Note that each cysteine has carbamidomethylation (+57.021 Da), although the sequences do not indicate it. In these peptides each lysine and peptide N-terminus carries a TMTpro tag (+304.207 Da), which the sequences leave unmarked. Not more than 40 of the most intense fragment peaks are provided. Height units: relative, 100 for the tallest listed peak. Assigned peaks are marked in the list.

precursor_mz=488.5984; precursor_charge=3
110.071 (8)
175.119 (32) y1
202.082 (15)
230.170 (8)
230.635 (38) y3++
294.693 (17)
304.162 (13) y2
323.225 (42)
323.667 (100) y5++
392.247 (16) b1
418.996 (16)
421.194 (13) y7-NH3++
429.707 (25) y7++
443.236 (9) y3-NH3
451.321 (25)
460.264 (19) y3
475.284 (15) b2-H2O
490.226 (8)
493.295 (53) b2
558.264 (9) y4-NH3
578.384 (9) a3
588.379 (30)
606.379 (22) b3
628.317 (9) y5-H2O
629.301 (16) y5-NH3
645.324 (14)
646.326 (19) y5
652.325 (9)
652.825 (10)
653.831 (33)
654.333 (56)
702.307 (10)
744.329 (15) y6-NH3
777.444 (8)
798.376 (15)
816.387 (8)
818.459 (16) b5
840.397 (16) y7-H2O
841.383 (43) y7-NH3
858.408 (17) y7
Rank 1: STLPDADRER
Conf.: 0.99
Mods: only the fixed ones | Monoisotopic mass: 1462.7701 Da | Precursor error: +2.3 ppm | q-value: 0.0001 | Taxon: Mus musculus | Neutral mass: 1462.773 Da

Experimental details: Sample: Mus musculus. Sample conditions: material: heart. The proteins underwent trypsin digestion. The instrument was Orbitrap Fusion Lumos, and the fragmentation method was HCD.